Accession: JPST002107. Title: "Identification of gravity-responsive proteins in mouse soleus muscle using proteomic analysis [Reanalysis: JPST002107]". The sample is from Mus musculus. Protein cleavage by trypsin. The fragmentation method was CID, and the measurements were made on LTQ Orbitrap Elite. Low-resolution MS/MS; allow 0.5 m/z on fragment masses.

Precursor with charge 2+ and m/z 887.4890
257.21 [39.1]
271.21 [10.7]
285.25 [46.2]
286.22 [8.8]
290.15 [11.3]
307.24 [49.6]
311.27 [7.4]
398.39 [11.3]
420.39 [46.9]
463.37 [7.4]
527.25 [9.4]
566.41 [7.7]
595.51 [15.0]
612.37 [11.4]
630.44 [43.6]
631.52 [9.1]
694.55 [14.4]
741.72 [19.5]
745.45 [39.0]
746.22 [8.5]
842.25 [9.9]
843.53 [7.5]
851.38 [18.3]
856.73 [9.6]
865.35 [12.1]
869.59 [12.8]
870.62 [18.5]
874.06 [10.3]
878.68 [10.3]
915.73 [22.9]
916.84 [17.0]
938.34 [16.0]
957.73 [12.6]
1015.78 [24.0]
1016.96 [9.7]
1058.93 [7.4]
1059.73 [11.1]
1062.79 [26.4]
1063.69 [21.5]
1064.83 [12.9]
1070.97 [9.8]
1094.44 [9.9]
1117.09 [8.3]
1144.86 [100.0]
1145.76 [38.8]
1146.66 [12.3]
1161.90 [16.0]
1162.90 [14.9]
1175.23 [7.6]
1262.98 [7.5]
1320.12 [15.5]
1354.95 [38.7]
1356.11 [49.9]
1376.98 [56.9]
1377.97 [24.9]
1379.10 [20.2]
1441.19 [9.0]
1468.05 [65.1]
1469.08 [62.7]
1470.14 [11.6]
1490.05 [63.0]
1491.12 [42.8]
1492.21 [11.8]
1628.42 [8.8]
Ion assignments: 257.21 is a2 | 285.25 is b2 | 307.24 is y2 | 398.39 is b3 | 420.39 is y3 | 595.51 is b6-18 | 630.44 is y5 | 631.52 is y5 iso1 | 694.55 is b7-18 | 745.45 is y13^2 | 878.68 is precursor-18^2 | 915.73 is y7 | 916.84 is y7 iso1 | 1015.78 is b9 | 1016.96 is b9 iso1 | 1062.79 is y8 | 1063.69 is y8 iso1 | 1144.86 is b10 | 1145.76 is b10 iso1 | 1161.90 is y9 | 1262.98 is y10 | 1354.95 is b12 | 1376.98 is y12 | 1377.97 is y12 iso1 | 1468.05 is b13 | 1469.08 is b13 iso1 | 1490.05 is y13 | 1491.12 is y13 iso1
Sequence: (+57.02)-NILGGTVFREPIIC(+57.02)K (likely)